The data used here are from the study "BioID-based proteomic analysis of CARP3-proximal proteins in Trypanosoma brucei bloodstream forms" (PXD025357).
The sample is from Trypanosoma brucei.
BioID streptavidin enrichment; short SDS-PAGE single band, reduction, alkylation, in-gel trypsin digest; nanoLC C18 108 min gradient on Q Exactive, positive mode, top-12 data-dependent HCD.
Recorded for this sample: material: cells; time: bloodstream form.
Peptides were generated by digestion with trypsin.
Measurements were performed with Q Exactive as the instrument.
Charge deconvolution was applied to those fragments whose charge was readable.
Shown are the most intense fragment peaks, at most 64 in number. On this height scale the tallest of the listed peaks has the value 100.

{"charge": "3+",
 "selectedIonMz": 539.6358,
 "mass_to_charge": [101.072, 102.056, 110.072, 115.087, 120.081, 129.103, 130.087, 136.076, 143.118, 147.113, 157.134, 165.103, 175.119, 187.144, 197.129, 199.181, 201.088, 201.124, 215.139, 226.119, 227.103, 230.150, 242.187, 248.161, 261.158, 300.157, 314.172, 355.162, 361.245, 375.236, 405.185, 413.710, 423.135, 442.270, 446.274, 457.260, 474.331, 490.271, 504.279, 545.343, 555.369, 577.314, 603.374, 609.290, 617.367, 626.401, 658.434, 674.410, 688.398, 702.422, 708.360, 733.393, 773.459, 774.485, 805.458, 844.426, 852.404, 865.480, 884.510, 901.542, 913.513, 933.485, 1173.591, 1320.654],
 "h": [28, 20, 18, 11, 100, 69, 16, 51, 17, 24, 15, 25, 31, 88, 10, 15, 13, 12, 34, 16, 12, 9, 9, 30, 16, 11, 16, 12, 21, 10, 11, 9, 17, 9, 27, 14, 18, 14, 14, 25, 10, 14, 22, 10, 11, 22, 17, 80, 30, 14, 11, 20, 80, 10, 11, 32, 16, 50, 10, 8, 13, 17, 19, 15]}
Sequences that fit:
1. LKM(+15.99)TPEQVAEILTK | very strong
Precursor error: +0.0 ppm
Explained intensity: 32%
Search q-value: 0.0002
From protein: P25-alpha (Tb04.2H8.1370, D6XFL0)
Position in protein: 75-88
Peak labels:
147.11,y1
248.16,y2
361.25,y3
474.33,y4
603.37,y5
674.41,y6
901.54,y8
242.19,b2
490.27,b4
844.43,b7
129.10,y1-18
130.09,y1-17
230.15,y2-18
884.51,y8-17
442.27,y8-18(2+)
413.71,b7-18(2+)
300.16,int(VAE)
314.17,int(AEI)
355.16,int(PEQ)
101.07,immonium Q
102.06,immonium E